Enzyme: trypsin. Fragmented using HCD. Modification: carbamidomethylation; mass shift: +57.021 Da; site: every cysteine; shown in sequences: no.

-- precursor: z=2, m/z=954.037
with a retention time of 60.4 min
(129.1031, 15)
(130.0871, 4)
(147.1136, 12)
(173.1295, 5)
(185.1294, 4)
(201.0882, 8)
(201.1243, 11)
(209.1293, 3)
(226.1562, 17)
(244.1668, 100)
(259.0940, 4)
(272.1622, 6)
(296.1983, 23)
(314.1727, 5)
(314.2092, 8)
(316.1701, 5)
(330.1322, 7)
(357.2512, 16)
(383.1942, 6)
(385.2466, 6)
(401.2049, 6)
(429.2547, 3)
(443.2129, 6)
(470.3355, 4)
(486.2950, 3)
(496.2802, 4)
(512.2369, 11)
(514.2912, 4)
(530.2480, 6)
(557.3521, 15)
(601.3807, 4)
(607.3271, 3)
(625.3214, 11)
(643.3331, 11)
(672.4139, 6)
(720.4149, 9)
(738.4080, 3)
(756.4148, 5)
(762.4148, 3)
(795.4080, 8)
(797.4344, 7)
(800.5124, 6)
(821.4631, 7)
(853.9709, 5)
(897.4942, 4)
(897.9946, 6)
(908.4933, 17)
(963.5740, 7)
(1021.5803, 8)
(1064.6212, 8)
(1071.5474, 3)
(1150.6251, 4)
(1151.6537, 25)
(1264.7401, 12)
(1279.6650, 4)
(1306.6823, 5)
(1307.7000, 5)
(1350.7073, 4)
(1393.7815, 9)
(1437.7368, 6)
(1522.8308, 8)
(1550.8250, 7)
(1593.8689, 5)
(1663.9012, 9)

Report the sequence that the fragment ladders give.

A neutral mass of 1906.059 Da follows from the precursor at m/z 954.037 with charge 2+.

y ladder from the C-terminus, baseline water + proton = 19.018:
y1 147.1136: +128.0958 = K
y2 244.1668: +97.0532 = P
y3 357.2512: +113.0844 = L/I
y4 470.3355: +113.0843 = L/I
y5 601.3807: +131.0452 = M
y6 672.4139: +71.0332 = A
y7 800.5124: +128.0985 = K
y8 963.5740: +163.0616 = Y
y9 1064.6212: +101.0472 = T
y10 1151.6537: +87.0325 = S
y11 1264.7401: +113.0864 = L/I
y12 1393.7815: +129.0414 = E
y13 1522.8308: +129.0493 = E
y14 1593.8689: +71.0381 = A
Spacing between the final y ion and MH+: 313.20 = a gap of unknown composition

Stepping through the b ions from the N-terminus, beginning from a proton (1.007):
b2 201.1243: +200.1170 = possibly L/I + S, or T + V (order not shown)
b3 314.2092: +113.0849 = L/I
b4 385.2466: +71.0374 = A
b5 514.2912: +129.0446 = E
b6 643.3331: +129.0419 = E
b7 756.4148: +113.0817 = L/I
b? 1437.7368: +681.3220 = a gap of unknown composition
b? 1550.8250: +113.0882 = L/I
b? 1663.9012: +113.0762 = L/I
Remaining mass between the last b ion and MH+ - H2O: 225.15 = possibly K + P (order not shown)

Partial sequence: [200.1170 Da]LAEELSTYKAMLLPK. Read L as L or I.

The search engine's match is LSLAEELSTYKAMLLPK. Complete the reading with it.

Gap 200.1170 -> LS (200.116)
Peptide mass: 1906.049 Da (calculated).

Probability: 99%
Interpreted peaks:
129.1031  y1-H2O
130.0871  y1-NH3
147.1136  y1
173.1295  a2
185.1294  int(LA)
201.0882  int(AE)
201.1243  b2
226.1562  y2-H2O
244.1668  y2
259.0940  int(EE)
272.1622  int(SLA)
296.1983  b3-H2O
314.1727  int(LAE)
314.2092  b3
316.1701  int(AML)
330.1322  int(AEE)
357.2512  y3
385.2466  b4
401.2049  int(SLAE)
429.2547  int(AMLL)
443.2129  int(LAEE)
470.3355  y4
486.2950  a5
496.2802  b5-H2O
514.2912  b5
601.3807  y5
625.3214  b6-H2O
643.3331  b6
672.4139  y6
738.4080  b7-H2O
756.4148  b7
797.4344  y14^2+
800.5124  y7
853.9709  y15^2+
897.4942  y16^2+
897.9946  y16^2+ 13C
963.5740  y8
1064.6212  y9
1151.6537  y10
1264.7401  y11
1393.7815  y12
1437.7368  b13
1522.8308  y13
1550.8250  b14
1593.8689  y14
1663.9012  b15